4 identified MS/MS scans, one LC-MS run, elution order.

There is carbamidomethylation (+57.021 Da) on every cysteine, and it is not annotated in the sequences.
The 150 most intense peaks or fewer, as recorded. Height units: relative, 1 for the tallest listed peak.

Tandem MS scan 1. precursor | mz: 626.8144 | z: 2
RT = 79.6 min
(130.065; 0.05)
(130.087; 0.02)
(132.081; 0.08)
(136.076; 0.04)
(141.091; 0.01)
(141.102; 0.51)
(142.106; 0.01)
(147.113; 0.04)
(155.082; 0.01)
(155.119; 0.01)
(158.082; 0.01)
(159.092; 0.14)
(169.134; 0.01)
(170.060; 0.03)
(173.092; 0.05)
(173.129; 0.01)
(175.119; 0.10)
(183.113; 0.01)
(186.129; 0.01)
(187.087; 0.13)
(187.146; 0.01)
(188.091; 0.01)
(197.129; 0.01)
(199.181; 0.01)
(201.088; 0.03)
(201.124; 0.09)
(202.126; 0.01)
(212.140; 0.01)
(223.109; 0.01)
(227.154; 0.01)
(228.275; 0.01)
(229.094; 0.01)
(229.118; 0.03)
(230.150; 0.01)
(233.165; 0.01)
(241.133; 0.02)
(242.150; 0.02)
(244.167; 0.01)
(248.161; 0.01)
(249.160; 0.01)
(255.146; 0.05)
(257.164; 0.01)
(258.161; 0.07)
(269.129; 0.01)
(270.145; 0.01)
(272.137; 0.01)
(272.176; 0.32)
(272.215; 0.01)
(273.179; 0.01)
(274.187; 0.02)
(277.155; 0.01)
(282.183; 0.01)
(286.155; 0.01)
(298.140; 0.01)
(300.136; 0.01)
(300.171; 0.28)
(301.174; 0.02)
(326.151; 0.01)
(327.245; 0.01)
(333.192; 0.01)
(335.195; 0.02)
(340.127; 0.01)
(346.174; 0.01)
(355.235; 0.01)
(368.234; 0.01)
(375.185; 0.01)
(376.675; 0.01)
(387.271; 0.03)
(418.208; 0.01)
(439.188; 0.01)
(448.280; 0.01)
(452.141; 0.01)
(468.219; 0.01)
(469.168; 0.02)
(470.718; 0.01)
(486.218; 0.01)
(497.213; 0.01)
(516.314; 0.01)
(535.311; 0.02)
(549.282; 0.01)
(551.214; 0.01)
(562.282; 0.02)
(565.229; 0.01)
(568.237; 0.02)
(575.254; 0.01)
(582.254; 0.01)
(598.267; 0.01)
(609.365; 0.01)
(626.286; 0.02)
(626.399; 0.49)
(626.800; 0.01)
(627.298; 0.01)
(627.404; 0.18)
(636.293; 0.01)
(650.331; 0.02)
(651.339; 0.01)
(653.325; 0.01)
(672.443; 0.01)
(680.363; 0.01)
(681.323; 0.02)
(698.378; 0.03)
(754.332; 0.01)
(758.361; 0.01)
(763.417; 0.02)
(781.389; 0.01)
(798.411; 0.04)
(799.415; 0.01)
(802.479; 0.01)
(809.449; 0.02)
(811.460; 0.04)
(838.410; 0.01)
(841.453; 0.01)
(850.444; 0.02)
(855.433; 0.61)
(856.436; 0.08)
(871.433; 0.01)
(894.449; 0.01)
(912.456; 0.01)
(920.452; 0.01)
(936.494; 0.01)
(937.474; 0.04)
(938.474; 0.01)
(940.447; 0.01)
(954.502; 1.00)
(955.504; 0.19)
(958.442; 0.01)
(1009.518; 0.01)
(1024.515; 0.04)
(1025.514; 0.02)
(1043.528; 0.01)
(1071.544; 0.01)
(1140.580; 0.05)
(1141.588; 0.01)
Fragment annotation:
y1 +R: 175.119
y4 +CTL: 549.282
y5 +T: 650.331
y6 +L: 763.417
y7 +S: 850.444
y8 +S: 937.474
y9 +S: 1024.515
b2 +DL: 229.118
y8-17: 920.452
b3-18: 298.140
a2: 201.124
a2 isotope: 202.126
y5 isotope: 651.339
y8 isotope: 938.474
y9 isotope: 1025.514
Assignment: DLSSSLTCTLR (confidence 90%)
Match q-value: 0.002
Measured neutral mass: 1251.614 Da

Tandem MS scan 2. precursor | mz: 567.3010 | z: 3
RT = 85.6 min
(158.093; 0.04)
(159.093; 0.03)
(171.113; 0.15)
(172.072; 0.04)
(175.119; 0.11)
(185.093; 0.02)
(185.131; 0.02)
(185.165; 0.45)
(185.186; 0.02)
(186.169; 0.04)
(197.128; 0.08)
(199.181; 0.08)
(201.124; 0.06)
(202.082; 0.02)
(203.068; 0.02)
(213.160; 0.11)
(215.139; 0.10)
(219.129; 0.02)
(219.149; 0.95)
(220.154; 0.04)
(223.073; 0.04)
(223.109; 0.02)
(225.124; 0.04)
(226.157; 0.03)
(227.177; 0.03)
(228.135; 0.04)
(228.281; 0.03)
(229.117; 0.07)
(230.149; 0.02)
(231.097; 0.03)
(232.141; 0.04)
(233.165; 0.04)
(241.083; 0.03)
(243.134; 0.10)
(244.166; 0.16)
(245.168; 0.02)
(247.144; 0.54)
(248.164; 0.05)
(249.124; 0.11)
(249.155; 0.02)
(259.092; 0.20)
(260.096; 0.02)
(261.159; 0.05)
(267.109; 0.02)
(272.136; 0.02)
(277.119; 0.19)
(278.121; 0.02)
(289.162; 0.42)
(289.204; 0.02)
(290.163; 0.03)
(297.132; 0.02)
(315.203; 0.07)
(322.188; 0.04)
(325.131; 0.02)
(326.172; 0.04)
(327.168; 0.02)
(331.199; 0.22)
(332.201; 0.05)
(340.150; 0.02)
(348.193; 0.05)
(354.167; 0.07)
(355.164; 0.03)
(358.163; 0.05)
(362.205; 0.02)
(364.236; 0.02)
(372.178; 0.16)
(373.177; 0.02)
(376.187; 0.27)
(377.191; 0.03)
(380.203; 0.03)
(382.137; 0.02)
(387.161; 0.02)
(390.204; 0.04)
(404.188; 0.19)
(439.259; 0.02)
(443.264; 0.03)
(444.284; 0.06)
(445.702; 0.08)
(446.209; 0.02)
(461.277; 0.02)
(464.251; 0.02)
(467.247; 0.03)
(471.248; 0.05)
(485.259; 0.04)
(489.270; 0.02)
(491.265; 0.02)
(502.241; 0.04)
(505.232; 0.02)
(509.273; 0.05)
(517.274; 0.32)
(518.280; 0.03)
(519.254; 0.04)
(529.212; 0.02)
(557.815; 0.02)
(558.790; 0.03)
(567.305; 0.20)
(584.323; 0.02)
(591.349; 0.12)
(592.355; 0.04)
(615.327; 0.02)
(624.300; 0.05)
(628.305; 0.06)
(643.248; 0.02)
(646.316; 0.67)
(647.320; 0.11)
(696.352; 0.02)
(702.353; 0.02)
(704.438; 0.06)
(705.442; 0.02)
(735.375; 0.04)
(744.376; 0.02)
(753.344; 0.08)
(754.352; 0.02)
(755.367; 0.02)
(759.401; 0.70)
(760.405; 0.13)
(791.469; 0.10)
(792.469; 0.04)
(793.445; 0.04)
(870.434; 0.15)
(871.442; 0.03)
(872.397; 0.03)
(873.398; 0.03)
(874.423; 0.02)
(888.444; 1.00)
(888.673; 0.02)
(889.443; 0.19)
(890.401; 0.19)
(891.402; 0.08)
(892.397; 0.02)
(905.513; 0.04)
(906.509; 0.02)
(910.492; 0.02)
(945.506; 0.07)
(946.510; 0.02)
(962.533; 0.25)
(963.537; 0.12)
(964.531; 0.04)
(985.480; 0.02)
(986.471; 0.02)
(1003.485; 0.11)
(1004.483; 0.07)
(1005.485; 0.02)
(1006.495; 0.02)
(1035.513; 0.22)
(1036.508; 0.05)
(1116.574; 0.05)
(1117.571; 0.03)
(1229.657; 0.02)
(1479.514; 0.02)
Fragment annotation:
y2 +TK: 248.164
y3 +N: 362.205
y4 +F: 509.273
y5 +D: 624.300
y6 +E: 753.344
y7 +H: 890.401
y7^2+: 445.702
y8 +I: 1003.485
y8^2+: 502.241
y9 +I: 1116.574
y9^2+: 558.790
y10 +I: 1229.657
y10^2+: 615.327
y12^2+ +EE: 744.376
b2 +LV: 213.160
b4 +EE: 471.248
b5 +I: 584.323
y2-18: 230.149
y4-18: 491.265
y7-18: 872.397
y8-18: 985.480
y8-17: 986.471
y12-18^2+: 735.375
a2: 185.165
precursor^3+: 567.305
a2 isotope: 186.169
y6 isotope: 754.352
y7 isotope: 891.402
y7 2nd isotope: 892.397
y8 isotope: 1004.483
y8 2nd isotope: 1005.485
y8 3rd isotope: 1006.495
y9 isotope: 1117.571
Assignment: LVEEIIIHEDFNTK (confidence 90%)
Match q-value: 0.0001
Measured neutral mass: 1698.881 Da
Likely interfering peptide: VFEIEIDGGR [z=2] - y1 175.119, y2 232.141, b2 247.144, y3 289.162, b3 376.187, y4 404.188, b4 489.270, y5 517.274, y6 646.316, y7 759.401, y8 888.444, y9 1035.513

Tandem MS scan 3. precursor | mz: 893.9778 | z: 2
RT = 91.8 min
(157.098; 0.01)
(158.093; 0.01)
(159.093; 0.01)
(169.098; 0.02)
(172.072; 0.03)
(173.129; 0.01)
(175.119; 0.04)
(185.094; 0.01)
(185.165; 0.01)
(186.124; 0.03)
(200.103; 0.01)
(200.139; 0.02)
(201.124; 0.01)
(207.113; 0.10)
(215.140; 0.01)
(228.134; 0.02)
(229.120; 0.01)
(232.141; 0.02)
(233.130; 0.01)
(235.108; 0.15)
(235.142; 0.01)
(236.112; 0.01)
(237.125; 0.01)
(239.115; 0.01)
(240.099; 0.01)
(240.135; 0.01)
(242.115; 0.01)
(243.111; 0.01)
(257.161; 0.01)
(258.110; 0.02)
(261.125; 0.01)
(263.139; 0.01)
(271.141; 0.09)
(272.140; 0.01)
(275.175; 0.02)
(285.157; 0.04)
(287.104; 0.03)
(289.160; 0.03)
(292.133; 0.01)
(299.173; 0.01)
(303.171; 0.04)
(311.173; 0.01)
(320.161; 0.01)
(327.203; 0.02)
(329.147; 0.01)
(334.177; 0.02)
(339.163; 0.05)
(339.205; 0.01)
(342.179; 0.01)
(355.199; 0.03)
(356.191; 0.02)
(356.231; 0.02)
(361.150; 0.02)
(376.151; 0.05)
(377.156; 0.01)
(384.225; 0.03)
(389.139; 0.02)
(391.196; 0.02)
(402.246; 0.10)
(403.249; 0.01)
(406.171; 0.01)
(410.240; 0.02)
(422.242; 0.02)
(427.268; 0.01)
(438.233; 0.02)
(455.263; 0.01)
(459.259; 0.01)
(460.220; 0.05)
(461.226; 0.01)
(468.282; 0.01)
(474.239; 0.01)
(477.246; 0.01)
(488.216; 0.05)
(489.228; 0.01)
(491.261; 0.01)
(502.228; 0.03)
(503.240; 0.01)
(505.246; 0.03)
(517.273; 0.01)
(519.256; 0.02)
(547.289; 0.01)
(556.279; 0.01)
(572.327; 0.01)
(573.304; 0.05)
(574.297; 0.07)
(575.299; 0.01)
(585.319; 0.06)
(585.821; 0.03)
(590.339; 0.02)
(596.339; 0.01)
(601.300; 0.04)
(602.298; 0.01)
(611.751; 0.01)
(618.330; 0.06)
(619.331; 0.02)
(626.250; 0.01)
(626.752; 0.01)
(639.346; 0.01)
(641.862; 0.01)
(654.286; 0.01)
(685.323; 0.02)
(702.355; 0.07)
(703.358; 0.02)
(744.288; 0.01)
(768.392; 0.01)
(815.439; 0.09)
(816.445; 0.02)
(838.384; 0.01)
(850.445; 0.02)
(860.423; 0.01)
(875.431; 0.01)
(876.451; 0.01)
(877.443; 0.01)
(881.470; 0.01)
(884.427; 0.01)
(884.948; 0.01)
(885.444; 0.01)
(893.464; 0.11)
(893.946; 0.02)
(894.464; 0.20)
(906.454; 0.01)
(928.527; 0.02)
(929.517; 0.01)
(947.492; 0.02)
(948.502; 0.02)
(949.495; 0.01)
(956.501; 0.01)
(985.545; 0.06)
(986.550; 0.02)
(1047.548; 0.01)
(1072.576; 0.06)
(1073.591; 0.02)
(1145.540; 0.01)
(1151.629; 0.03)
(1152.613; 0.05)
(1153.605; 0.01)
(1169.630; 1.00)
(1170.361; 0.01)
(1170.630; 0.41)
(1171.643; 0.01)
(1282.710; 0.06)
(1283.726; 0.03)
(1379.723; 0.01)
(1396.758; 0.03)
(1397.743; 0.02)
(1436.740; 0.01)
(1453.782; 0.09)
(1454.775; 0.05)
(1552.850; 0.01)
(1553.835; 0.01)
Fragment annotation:
y1 +R: 175.119
y2 +N: 289.160
y3 +I: 402.246
y4 +D: 517.273
y5 +G: 574.297
y6 +Q: 702.355
y7 +I: 815.439
y8 +I: 928.527
y9 +G: 985.545
y10 +S: 1072.576
y11 +P: 1169.630
y11^2+: 585.319
y12 +L: 1282.710
y12^2+: 641.862
y13 +N: 1396.758
y14 +G: 1453.782
y15 +V: 1552.850
b2 +AY: 235.108
b3 +V: 334.177
b4 +G: 391.196
b5 +N: 505.246
b6 +L: 618.330
y1-17: 158.093
y2-17: 272.140
y6-17: 685.323
y11-18: 1151.629
y11-17: 1152.613
y13-17: 1379.723
b5-17: 488.216
b6-17: 601.300
a2: 207.113
a5: 477.246
int VG: 157.098
int GN: 172.072
int PS: 185.094
int NL-28: 200.139
int DI-28: 201.124
int NL: 228.134
int DI: 229.120
int PSG: 242.115
int YV: 263.139
int VGN: 271.141
int GNL: 285.157
int IQG: 299.173
int YVG: 320.161
int LPSG: 355.199
int VGNL: 384.225
int PSGII: 468.282
int PSGIIQ: 596.339
b2 isotope: 236.112
y3 isotope: 403.249
y5 isotope: 575.299
y11^2+ isotope: 585.821
b6-17 isotope: 602.298
b6 isotope: 619.331
y6 isotope: 703.358
y7 isotope: 816.445
y9 isotope: 986.550
y11 isotope: 1170.630
y11 2nd isotope: 1171.643
y14 isotope: 1454.775
Assignment: AYVGNLPSGIIQGDINR (confidence 99%)
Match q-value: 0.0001
Measured neutral mass: 1785.941 Da

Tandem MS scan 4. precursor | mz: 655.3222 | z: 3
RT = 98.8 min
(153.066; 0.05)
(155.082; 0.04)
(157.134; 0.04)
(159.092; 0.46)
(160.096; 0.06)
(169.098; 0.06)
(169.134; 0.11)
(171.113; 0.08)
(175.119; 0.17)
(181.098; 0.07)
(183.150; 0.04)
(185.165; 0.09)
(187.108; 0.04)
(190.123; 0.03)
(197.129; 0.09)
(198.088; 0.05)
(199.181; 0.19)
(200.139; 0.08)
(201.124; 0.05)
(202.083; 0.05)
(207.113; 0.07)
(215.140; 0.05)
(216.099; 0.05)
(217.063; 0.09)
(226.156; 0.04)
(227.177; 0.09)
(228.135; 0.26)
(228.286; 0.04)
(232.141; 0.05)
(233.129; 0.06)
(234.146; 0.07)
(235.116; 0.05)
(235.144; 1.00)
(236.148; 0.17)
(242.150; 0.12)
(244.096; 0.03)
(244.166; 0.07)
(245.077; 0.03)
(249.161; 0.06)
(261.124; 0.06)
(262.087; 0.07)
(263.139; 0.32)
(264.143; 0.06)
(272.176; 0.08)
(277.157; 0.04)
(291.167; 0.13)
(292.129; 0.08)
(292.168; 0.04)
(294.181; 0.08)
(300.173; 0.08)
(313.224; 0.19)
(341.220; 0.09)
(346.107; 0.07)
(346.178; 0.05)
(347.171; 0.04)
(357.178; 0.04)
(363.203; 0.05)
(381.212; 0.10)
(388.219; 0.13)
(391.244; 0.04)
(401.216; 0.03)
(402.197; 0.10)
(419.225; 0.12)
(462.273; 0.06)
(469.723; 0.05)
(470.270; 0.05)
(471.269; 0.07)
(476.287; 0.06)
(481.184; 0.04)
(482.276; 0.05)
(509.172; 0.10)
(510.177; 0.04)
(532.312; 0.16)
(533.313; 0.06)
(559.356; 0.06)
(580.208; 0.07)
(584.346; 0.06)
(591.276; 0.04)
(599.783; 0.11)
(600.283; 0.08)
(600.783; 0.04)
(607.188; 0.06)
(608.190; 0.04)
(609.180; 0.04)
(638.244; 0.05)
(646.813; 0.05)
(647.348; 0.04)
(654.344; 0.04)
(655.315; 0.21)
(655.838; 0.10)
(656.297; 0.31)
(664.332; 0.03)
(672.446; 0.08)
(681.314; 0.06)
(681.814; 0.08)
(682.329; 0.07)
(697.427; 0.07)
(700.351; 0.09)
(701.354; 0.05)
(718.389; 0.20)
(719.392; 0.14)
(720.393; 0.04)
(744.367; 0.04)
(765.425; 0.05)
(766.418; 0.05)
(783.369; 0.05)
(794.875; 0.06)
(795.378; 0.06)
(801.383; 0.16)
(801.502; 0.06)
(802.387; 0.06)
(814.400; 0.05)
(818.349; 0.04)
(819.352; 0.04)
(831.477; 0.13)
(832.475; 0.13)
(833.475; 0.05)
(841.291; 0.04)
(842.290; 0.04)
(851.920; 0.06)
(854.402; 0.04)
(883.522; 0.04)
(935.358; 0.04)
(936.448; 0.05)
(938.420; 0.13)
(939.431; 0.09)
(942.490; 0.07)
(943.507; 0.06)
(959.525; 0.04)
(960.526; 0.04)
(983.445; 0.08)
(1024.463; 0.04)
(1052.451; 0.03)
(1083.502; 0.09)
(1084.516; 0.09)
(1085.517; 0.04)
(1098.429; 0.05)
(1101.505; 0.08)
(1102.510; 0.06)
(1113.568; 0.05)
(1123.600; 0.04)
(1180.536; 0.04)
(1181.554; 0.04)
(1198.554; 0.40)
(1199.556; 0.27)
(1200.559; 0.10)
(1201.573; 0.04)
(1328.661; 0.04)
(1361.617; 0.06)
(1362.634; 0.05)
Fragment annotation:
y2 +FK: 294.181
y3 +S: 381.212
y6 +FTD: 744.367
y7 +G: 801.383
y8^2+ +H: 469.723
y9 +Y: 1101.505
y10 +P: 1198.554
y10^2+: 599.783
y11 +Y: 1361.617
y11^2+: 681.314
y14^2+ +GGI: 794.875
b2 +YV: 263.139
b7: 766.418
y2-17: 277.157
y3-18: 363.203
y7-18: 783.369
y9-18: 1083.502
y10-18: 1180.536
y10-17^2+: 591.276
a2: 235.144
int LGG: 228.135
int LGGI: 341.220
a2 isotope: 236.148
b2 isotope: 264.143
y10^2+ isotope: 600.283
y10^2+ 2nd isotope: 600.783
y11^2+ isotope: 681.814
y14^2+ isotope: 795.378
y7 isotope: 802.387
y9 isotope: 1102.510
y10 isotope: 1199.556
y10 2nd isotope: 1200.559
Assignment: YVLGGIYPYHGFTDSFK (confidence 99%)
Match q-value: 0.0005
Measured neutral mass: 1962.945 Da

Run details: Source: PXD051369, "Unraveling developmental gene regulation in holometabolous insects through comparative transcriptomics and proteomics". Sample organism: Bombyx mori. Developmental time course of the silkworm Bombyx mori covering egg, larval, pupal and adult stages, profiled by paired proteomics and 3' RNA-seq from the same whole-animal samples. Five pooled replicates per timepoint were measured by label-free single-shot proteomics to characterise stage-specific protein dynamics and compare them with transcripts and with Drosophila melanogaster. Sample details: material: whole animal; time: egg, freshly laid (white); stage: egg. The digestion used trypsin. The peptide ions were fragmented by HCD; the mass spectrometer was Orbitrap Exploris 480.